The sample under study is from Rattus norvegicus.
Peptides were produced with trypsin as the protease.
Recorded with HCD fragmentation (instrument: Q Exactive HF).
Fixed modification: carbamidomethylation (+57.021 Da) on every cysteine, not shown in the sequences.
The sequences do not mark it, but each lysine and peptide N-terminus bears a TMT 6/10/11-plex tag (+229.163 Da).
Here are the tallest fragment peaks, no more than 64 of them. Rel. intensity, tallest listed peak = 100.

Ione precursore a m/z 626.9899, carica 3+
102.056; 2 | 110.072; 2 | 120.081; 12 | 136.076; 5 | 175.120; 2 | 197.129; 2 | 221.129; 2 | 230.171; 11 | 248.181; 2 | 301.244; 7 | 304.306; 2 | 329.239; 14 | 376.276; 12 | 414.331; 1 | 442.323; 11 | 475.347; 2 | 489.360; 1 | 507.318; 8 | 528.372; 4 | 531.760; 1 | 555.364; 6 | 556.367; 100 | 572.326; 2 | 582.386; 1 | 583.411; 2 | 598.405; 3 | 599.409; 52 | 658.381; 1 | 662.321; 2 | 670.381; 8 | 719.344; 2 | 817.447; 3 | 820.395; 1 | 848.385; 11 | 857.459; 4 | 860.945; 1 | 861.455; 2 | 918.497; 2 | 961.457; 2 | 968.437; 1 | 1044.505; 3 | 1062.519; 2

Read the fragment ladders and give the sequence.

With m/z 626.9899 and charge 3+, the precursor has a neutral mass of 1877.948 Da.

y ions: C-terminus first, starting mass water plus a proton (19.018):
y1 376.276: +357.258 = K(+229.16)
y2 507.318: +131.042 = M
y3 670.381: +163.063 = Y
y4 817.447: +147.066 = F
y5 918.497: +101.050 = T
Final y -> MH+: 960.46 = an unresolved gap

The b ions, taken from the N-terminus, build up from a proton (1.007):
b? 662.321: +661.314 = an unresolved gap
b? 719.344: +57.023 = G
b? 848.385: +129.041 = E
b? 1062.519: +214.134 = possibly L/I + T (order not shown)

Across the two ladders, b 848.385 to the complement of y 918.497: 113.08 = L/I

What the steps support is [gap 661.314]GELTFYMK; they leave the rest open. Each L may be isoleucine.

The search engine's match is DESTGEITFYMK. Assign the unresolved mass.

(tmt)-DEST weighs 661.312, for the gap of 661.314.
Calculated mass 1877.949 Da; observed 1877.948 Da.

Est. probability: 0.99
Assigned peaks: E immonium at 102.06 | F immonium at 120.08 | Y immonium at 136.08 | tag ion at 230.17 | y1 at 376.28 | y2 at 507.32 | b4 at 662.32 | y3 at 670.38 | b5 at 719.34 | y4 at 817.45 | a6 at 820.40 | b6 at 848.39 | y5 at 918.50 | b8-H2O at 1044.51 | b8 at 1062.52